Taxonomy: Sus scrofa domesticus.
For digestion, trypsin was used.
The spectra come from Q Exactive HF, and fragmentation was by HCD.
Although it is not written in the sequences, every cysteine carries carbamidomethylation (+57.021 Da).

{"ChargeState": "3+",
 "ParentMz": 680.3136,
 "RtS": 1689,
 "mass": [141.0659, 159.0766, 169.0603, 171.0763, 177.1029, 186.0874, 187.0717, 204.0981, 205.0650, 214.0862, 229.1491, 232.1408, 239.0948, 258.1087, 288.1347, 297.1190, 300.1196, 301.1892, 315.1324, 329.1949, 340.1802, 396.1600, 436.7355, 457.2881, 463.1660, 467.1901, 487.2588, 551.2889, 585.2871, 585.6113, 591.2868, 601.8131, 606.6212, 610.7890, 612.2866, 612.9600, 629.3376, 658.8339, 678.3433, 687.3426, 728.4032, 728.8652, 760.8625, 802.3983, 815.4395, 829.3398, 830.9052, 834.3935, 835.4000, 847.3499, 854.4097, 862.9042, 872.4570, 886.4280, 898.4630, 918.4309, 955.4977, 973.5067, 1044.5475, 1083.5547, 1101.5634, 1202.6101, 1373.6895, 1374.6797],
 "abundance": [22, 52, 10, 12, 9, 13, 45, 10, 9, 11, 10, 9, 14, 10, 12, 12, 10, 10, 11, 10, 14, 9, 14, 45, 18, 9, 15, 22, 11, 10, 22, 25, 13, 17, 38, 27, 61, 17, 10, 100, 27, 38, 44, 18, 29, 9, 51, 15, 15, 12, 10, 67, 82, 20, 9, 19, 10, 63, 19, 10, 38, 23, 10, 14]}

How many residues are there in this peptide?
Its length is 21 residues.

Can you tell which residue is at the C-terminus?
Lysine, K.

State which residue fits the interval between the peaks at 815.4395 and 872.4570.
Observed difference: 57.0175. Matching residue: glycine (G). Residue mass: 57.0215.

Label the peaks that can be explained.
a2 (159.0766) | b2-H2O (169.0603) | internal QG (186.0874) | b2 (187.0717) | internal M[Oxidation]G (205.0650) | y4(2+) (229.1491) | internal EQ (258.1087) | b3-H2O (297.1190) | y3 (301.1892) | b3 (315.1324) | y9(2+) (436.7355) | y4 (457.2881) | y10(2+) (487.2588) | y12(2+) (551.2889) | y13(2+) (601.8131) | y6 (629.3376) | y14(2+) (658.8339) | y15-H2O(2+) (678.3433) | y15(2+) (687.3426) | y7 (728.4032) | y16-CH4SO(2+) (728.8652) | y16(2+) (760.8625) | y17-CH4SO(2+) (802.3983) | y8 (815.4395) | y18-CH4SO(2+) (830.9052) | y17(2+) (834.3935) | y18(2+) (862.9042) | y9 (872.4570) | y19-NH3(2+) (918.4309) | y10-H2O (955.4977) | y10 (973.5067) | y11 (1044.5475) | y12-H2O (1083.5547) | y12 (1101.5634) | y13 (1202.6101) | y15 (1373.6895)

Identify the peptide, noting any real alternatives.
GEQGFM[Oxidation]GNTGATGSVGDRGPK (high, 99%)